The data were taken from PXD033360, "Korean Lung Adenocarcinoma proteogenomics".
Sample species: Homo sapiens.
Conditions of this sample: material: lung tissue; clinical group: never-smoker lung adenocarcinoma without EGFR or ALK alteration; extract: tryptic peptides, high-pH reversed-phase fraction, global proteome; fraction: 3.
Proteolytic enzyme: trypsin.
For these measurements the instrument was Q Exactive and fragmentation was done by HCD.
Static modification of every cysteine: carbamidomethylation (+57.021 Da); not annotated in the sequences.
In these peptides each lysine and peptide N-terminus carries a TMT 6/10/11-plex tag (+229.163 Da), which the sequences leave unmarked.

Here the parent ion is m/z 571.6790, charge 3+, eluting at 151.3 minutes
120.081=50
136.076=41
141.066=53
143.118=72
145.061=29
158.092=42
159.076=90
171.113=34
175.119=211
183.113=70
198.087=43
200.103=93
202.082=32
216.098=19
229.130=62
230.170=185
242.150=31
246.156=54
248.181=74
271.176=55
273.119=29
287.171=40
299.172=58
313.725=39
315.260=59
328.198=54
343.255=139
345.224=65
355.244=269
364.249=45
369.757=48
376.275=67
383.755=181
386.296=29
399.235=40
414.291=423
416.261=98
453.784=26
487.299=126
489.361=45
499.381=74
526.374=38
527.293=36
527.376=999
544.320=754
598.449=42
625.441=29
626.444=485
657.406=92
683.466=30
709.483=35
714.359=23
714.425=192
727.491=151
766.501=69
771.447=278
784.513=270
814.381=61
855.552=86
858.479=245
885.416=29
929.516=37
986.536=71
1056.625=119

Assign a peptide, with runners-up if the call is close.
LALVTGASGGIGAAVAR
Posterior probability: 0.99

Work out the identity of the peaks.
internal-TG-H2O	141.066
internal-GI-CO	143.118
internal-SG	145.061
y1-NH3	158.092
internal-TG	159.076
internal-GI	171.113
y1	175.119
internal-GAS-H2O	198.087
internal-GAA	200.103
internal-SGG	202.082
internal-GAS	216.098
y2-NH3	229.130
intact tag	230.170
internal-IGA	242.150
y2	246.156
internal-GASG	273.119
internal-GIGA	299.172
a1	315.260
y3-NH3	328.198
b1	343.255
y3	345.224
a2	386.296
y4-NH3	399.235
b2	414.291
y4	416.261
y5	487.299
a3	499.381
y6-NH3	527.293
b3	527.376
y6	544.320
a4	598.449
b4	626.444
y7	657.406
b5-H2O	709.483
y8	714.425
b5	727.491
b6-H2O	766.501
y9	771.447
b6	784.513
b7	855.552
y10	858.479
y11	929.516
y12	986.536
b10	1056.625

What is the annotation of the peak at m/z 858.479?
That peak, m/z 858.479, is y10: the last 10 residues (SGGIGAAVAR), charge 1+.

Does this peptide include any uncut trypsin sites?
Missed cleavages: none.